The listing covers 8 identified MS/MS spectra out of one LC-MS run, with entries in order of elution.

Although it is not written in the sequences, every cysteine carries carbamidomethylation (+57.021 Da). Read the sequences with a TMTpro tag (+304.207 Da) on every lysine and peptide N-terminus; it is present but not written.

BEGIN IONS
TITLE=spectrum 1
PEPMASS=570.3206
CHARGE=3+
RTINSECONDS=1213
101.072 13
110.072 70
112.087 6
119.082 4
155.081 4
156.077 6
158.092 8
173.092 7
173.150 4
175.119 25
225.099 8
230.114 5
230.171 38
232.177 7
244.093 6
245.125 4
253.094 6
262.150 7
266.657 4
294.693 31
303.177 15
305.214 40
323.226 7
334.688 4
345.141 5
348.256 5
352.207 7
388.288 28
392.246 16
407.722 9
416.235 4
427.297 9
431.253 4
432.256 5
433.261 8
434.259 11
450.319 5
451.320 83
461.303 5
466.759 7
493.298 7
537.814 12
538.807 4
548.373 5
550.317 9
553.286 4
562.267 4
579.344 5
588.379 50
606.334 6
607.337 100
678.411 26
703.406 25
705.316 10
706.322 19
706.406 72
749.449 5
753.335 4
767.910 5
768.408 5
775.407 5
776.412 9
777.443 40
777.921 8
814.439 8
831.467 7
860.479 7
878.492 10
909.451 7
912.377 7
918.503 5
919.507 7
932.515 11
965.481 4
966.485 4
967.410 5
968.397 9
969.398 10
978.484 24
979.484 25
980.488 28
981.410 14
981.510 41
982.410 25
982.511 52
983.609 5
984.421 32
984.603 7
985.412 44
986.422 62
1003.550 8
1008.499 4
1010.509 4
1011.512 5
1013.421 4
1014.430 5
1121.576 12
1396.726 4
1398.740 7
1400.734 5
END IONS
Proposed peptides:
1) STGGVATQDHK [near certain, 99%]
Formula: C60[13C]14H123N17[15N]4O24 | Precursor neutral mass: 1707.940 Da
What each peak is: 101.072 -> Imm-Q, 110.072 -> Imm-H, 294.693 -> y2++, 305.214 -> tag ion, 345.141 -> internal-TQD, 352.207 -> y3++, 392.246 -> b1, 407.722 -> y4-NH3++, 416.235 -> y4++, 451.320 -> y1, 466.759 -> y5++, 493.298 -> b2, 550.317 -> b3, 579.344 -> a4, 588.379 -> y2, 607.337 -> b4, 678.411 -> a5, 703.406 -> y3, 706.406 -> b5, 749.449 -> a6, 777.443 -> b6, 814.439 -> y4-NH3, 831.467 -> y4, 860.479 -> b7-H2O, 878.492 -> b7, 932.515 -> y5, 1003.550 -> y6, 1121.576 -> b9

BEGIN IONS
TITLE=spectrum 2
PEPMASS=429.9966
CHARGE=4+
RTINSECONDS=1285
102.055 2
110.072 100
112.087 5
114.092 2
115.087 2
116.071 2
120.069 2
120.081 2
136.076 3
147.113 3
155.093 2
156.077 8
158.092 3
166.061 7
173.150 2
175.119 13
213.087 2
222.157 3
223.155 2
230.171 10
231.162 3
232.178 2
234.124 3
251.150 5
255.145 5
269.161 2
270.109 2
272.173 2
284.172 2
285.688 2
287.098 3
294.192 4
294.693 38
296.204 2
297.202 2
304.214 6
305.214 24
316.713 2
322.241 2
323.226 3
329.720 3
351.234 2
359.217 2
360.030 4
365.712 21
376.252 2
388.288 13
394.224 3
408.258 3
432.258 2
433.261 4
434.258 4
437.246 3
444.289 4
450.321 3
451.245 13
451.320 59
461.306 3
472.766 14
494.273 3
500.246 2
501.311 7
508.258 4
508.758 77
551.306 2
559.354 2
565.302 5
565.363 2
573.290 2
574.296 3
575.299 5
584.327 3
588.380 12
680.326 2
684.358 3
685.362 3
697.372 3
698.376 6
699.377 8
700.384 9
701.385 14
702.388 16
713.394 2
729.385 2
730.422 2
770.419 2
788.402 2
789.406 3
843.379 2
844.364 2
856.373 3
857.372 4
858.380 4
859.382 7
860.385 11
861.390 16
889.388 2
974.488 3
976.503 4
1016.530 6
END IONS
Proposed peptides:
1) RGPDGNDIHK [near certain, 99%]
Formula: C61[13C]14H123N19[15N]4O22 | Precursor neutral mass: 1715.957 Da
What each peak is: 110.072 -> Imm-H, 112.087 -> Imm-R-NH3, 213.087 -> internal-PD, 223.155 -> internal-IH-CO, 231.162 -> b1++, 251.150 -> internal-IH, 270.109 -> internal-GPD, 287.098 -> internal-DGN, 294.693 -> y2++, 305.214 -> tag ion, 351.234 -> y3++, 365.712 -> b4++, 394.224 -> b5++, 451.245 -> b6++, 451.320 -> y1, 500.246 -> b7-NH3++, 501.311 -> b2-NH3, 508.758 -> b7++, 565.302 -> b8++, 588.380 -> y2, 713.394 -> b4-NH3, 730.422 -> b4, 770.419 -> b5-NH3

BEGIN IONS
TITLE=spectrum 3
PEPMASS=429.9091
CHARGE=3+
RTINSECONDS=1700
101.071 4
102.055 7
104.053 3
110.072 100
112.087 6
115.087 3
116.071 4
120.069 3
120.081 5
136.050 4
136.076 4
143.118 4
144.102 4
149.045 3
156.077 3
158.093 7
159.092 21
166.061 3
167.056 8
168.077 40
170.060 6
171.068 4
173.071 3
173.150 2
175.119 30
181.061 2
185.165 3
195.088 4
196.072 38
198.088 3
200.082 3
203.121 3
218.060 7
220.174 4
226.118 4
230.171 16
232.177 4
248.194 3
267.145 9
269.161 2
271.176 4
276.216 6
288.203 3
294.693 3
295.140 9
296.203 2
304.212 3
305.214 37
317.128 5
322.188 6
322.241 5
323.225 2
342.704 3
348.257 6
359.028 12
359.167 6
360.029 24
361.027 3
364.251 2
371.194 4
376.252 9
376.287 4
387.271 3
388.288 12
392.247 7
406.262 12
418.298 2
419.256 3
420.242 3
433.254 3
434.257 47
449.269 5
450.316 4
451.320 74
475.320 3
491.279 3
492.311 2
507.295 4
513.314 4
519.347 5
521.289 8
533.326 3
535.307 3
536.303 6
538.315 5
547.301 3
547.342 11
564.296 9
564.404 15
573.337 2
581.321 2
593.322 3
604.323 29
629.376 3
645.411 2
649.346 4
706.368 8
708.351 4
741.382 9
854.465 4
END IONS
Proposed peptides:
1) EIHGCVLR [near certain, 99%]
Formula: C49[13C]7H95N15[15N]2O15S | Precursor neutral mass: 1286.705 Da
What each peak is: 102.055 -> Imm-E, 110.072 -> Imm-H, 112.087 -> Imm-R-NH3, 158.093 -> y1-NH3, 175.119 -> y1, 271.176 -> y2-NH3, 288.203 -> y2, 305.214 -> tag ion, 317.128 -> internal-GCV, 342.704 -> b3++, 371.194 -> y6++, 387.271 -> y3, 406.262 -> a1, 434.257 -> b1, 519.347 -> a2, 547.301 -> y4, 547.342 -> b2, 604.323 -> y5, 741.382 -> y6, 854.465 -> y7

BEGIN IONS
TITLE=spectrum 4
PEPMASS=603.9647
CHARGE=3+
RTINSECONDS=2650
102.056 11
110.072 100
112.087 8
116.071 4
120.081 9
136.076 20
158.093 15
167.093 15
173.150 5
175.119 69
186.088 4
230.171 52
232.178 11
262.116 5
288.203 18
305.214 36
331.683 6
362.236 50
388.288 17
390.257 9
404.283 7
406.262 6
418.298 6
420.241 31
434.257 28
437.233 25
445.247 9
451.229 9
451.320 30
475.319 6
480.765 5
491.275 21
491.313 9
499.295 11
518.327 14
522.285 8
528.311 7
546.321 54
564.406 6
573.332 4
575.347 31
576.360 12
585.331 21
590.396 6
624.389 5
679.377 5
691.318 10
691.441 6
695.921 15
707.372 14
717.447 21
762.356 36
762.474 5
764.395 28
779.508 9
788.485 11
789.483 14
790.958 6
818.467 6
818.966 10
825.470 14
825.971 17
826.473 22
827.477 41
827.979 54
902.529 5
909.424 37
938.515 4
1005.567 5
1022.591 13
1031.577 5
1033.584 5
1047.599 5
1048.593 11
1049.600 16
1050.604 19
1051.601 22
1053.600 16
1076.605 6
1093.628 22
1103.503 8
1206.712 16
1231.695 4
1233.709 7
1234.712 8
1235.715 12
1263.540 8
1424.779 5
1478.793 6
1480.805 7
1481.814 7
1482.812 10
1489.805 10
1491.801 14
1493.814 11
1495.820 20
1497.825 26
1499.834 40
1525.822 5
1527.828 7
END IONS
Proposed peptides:
1) EICGHFANCELR [near certain, 99%]
Formula: C70[13C]7H121N21[15N]2O23S2 | Precursor neutral mass: 1808.872 Da
What each peak is: 102.056 -> Imm-E, 110.072 -> Imm-H, 112.087 -> Imm-R-NH3, 120.081 -> Imm-F, 158.093 -> y1-NH3, 175.119 -> y1, 288.203 -> y2, 305.214 -> tag ion, 406.262 -> a1, 434.257 -> b1, 451.229 -> b5++, 679.377 -> a3, 691.318 -> y5, 707.372 -> b3, 762.356 -> y6, 764.395 -> b4, 909.424 -> y7, 1103.503 -> y9, 1263.540 -> y10
Likely interfering peptide: DALLANEATKR [z=3] - 491.275 -> b2, 717.447 -> b4, 779.508 -> y4, 788.485 -> b5, 902.529 -> b6, 1022.591 -> y6, 1093.628 -> y7, 1206.712 -> y8

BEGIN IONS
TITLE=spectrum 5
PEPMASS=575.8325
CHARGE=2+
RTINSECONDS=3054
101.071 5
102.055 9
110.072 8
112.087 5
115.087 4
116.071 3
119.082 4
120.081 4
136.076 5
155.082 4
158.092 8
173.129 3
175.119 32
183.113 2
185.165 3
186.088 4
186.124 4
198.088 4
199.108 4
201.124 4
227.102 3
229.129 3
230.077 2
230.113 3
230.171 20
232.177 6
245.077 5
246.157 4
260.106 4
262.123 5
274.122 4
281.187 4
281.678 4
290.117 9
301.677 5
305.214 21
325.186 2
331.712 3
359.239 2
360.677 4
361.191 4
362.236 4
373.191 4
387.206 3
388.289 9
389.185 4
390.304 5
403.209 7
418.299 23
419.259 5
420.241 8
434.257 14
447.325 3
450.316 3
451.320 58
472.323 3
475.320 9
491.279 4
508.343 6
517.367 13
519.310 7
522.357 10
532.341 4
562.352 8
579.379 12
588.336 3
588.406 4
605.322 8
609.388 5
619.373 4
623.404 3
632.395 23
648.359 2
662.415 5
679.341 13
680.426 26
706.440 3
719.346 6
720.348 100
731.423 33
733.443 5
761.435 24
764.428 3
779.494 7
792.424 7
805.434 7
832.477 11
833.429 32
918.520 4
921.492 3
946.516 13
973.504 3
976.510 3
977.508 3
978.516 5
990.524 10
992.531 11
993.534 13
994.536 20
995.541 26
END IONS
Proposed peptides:
1) DVCLLAR [very likely, 90%]
Formula: C43[13C]7H88N12[15N]2O14S | Precursor neutral mass: 1149.650 Da
What each peak is: 112.087 -> Imm-R-NH3, 158.092 -> y1-NH3, 175.119 -> y1, 229.129 -> y2-NH3, 246.157 -> y2, 305.214 -> tag ion, 359.239 -> y3, 420.241 -> b1, 472.323 -> y4, 519.310 -> b2, 679.341 -> b3, 731.423 -> y6, 764.428 -> a4, 792.424 -> b4

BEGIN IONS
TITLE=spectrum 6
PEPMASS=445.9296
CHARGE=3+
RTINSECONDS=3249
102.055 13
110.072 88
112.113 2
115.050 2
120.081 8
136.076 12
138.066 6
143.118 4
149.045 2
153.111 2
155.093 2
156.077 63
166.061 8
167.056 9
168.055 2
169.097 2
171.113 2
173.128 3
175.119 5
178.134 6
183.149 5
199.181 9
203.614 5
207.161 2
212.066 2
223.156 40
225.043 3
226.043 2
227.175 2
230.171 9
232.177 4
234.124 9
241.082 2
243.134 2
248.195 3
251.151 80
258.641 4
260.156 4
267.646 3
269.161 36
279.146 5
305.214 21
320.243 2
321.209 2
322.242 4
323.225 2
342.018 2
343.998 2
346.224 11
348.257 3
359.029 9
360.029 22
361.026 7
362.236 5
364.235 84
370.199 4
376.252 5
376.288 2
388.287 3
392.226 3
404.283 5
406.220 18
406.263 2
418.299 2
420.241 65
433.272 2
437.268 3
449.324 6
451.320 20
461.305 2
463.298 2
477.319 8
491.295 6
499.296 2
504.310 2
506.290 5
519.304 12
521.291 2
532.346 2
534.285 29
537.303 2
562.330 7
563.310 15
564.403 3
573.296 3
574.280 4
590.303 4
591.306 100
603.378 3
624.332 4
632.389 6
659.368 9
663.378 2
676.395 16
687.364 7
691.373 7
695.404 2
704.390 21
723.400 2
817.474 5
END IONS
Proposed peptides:
1) DVLMRIER [very likely, 90%]
Formula: C51[13C]7H103N15[15N]2O16S | Precursor neutral mass: 1334.767 Da
What each peak is: 102.055 -> Imm-E, 175.119 -> y1, 305.214 -> tag ion, 420.241 -> b1, 519.304 -> b2, 632.389 -> b3, 687.364 -> y5-NH3, 704.390 -> y5, 817.474 -> y6

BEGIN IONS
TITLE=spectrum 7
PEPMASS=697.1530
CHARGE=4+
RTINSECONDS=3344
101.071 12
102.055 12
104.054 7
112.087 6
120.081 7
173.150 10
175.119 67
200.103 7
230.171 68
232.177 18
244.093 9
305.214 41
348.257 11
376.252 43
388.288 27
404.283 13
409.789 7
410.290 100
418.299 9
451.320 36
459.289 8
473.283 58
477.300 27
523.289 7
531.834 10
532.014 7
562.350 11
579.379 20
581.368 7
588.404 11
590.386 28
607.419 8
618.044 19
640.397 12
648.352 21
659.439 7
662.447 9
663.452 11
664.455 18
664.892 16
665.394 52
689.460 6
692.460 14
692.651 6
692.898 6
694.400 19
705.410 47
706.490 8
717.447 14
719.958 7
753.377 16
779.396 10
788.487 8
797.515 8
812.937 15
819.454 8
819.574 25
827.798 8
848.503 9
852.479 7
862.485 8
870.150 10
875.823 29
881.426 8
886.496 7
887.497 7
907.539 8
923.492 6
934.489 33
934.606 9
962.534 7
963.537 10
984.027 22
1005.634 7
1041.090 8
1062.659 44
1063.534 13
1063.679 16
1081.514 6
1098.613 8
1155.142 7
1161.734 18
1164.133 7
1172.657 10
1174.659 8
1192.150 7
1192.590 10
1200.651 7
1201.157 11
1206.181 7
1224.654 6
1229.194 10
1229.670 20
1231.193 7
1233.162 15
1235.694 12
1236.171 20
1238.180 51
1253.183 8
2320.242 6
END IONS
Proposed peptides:
1) ATLDNDEEKVGADIVKR [near certain, 99%]
Formula: C102[13C]21H208N26[15N]6O39 | Precursor neutral mass: 2784.583 Da
What each peak is: 102.055 -> Imm-E, 112.087 -> Imm-R-NH3, 175.119 -> y1, 244.093 -> internal-GAD, 305.214 -> tag ion, 348.257 -> a1, 376.252 -> b1, 410.290 -> y4++, 459.289 -> b2-H2O, 477.300 -> b2, 531.834 -> y7++, 532.014 -> y9+++, 562.350 -> internal-EK, 581.368 -> y8++, 590.386 -> b3, 607.419 -> y2, 618.044 -> y11+++, 689.460 -> y3-NH3, 692.651 -> prec-H2O++++, 692.898 -> prec-NH3++++, 694.400 -> y13+++, 705.410 -> b4, 706.490 -> y3, 797.515 -> y9++, 812.937 -> b9++, 819.454 -> b5, 819.574 -> y4, 934.489 -> b6, 934.606 -> y5, 1005.634 -> y6, 1041.090 -> y13++, 1062.659 -> y7, 1063.534 -> b7, 1098.613 -> y14++, 1155.142 -> y15++, 1161.734 -> y8

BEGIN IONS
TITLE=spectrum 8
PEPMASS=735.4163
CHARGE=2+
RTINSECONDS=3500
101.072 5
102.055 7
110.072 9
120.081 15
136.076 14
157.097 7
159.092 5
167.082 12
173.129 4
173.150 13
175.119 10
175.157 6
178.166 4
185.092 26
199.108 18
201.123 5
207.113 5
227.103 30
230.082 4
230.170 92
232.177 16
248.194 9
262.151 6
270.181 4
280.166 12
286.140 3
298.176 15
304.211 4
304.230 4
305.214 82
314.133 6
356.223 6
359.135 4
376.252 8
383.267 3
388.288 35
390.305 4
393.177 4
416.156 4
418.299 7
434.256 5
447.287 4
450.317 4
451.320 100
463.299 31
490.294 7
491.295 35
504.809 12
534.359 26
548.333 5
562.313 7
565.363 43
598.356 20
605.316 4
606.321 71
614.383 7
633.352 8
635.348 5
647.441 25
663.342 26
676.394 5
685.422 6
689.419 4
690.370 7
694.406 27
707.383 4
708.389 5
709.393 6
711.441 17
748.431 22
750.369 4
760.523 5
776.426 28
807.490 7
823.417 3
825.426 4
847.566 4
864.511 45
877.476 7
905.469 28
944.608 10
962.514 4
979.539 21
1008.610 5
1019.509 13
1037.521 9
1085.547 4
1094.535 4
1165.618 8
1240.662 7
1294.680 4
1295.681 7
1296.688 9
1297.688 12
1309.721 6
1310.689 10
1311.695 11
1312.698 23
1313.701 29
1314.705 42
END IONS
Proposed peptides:
1) WDGLENK [near certain, 99%]
Formula: C54[13C]14H106N12[15N]4O19 | Precursor neutral mass: 1468.818 Da
What each peak is: 102.055 -> Imm-E, 159.092 -> Imm-W, 286.140 -> internal-DGL, 305.214 -> tag ion, 451.320 -> y1, 463.299 -> a1, 491.295 -> b1, 548.333 -> y2-NH3, 565.363 -> y2, 606.321 -> b2, 635.348 -> a3, 663.342 -> b3, 676.394 -> y3-H2O, 694.406 -> y3, 748.431 -> a4, 776.426 -> b4, 807.490 -> y4, 864.511 -> y5, 877.476 -> a5, 905.469 -> b5, 962.514 -> y6-NH3, 979.539 -> y6, 1019.509 -> b6

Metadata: The analysed material came from Arabidopsis thaliana. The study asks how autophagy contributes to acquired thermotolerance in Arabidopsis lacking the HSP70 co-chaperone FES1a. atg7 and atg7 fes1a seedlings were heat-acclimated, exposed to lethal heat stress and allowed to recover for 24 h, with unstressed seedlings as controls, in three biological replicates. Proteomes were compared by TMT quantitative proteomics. The sample: material: seedlings; medium: MS solid medium. The proteins had been digested by trypsin. Fragmentation by HCD; spectra measured on Q Exactive HF.